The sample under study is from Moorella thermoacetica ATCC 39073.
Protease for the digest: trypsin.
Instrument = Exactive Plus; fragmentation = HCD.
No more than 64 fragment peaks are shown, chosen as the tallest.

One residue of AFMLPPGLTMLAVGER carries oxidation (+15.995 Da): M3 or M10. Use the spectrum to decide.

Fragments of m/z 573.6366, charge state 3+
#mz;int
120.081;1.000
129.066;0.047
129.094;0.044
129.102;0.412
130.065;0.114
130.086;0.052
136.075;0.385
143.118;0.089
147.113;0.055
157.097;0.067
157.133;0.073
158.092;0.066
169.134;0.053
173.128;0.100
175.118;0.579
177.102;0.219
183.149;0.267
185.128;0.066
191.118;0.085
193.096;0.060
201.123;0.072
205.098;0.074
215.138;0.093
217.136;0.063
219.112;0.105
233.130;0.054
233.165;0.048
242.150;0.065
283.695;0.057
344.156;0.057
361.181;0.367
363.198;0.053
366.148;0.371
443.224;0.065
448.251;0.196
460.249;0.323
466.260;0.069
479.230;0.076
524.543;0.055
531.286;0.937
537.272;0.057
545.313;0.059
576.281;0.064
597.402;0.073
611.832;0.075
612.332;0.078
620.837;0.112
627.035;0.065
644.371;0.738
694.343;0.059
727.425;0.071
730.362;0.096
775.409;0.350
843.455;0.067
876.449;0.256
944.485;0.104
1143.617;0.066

Supporting ion data: b3 at 366.148, y7 at 775.409 and y8 at 876.449. Fit: M3, not M10. The site of modification is M3; the peptide is AFM(ox)LPPGLTMLAVGER.

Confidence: 99%
Peak annotations: 175.12 y1 | 361.18 y3 | 460.25 y4 | 531.29 y5 | 644.37 y6 | 775.41 y7 | 876.45 y8 | 1143.62 y11 | 620.84 y12^2 | 219.11 b2 | 366.15 b3 | 479.23 b4 | 576.28 b5 | 730.36 b7 | 944.49 b9 | 158.09 y1-NH3 | 344.16 y3-NH3 | 443.22 y4-NH3 | 611.83 y12-H2O^2 | 191.12 a2 | 129.10 internal VG-CO | 157.10 internal VG | 157.13 internal LA-CO | 185.13 internal LA | 215.14 internal LT | 120.08 imm. F | 612.33 y12-H2O^2 13C